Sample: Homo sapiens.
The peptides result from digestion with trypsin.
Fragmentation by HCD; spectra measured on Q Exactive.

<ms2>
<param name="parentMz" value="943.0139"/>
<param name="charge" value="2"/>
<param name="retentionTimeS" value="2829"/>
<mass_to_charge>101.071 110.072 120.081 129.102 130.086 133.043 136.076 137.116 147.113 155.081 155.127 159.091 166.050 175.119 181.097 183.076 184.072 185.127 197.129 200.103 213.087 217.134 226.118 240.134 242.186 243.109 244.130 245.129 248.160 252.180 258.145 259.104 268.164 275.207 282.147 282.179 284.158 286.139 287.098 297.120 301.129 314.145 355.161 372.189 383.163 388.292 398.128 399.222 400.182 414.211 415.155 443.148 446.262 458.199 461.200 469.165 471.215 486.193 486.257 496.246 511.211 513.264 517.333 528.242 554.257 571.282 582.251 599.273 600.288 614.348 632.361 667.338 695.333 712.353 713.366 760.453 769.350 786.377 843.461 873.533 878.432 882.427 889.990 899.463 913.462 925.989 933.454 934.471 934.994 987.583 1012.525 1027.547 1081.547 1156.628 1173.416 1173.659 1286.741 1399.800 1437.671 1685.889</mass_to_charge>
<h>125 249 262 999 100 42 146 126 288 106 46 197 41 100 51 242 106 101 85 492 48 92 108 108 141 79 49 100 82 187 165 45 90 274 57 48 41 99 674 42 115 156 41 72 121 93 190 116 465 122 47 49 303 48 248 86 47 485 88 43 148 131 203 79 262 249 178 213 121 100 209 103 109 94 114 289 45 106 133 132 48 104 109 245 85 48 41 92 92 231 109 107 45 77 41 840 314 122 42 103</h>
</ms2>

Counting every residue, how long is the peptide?
Residue count: 15.

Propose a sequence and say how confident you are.
AQND(+57.02)LIWNIKDELKK
How sure: strong, 90%

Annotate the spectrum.
y1 = 147.11 | y2 = 275.21 | y3 = 388.29 | y4 = 517.33 | y5 = 632.36 | y6 = 760.45 | y7 = 873.53 | y8 = 987.58 | y9 = 1173.66 | y10 = 1286.74 | y13^2 = 843.46 | b2 = 200.10 | b3 = 314.15 | b4 = 486.19 | b5 = 599.27 | b6 = 712.35 | y1-H2O = 129.10 | y1-NH3 = 130.09 | y5-H2O = 614.35 | y9-NH3 = 1156.63 | b2-NH3 = 183.08 | b3-NH3 = 297.12 | b4-NH3 = 469.17 | b5-NH3 = 582.25 | b6-NH3 = 695.33 | a4 = 458.20 | a5 = 571.28 | internal D(+57.02)LI = 399.22 | internal ND(+57.02)L = 400.18 | internal IWN = 414.21 | internal QND(+57.02) = 415.16 | internal IKDE = 486.26 | internal ND(+57.02)LI = 513.26 | internal QND(+57.02)L = 528.24 | immonium Q = 101.07 | immonium W = 159.09

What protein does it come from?
Poly [ADP-ribose] polymerase 1 (PARP1, P09874), residues 240 to 254.

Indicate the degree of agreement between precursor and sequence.
The calculated value is m/z 943.0125, and the resulting error is +1.5 ppm.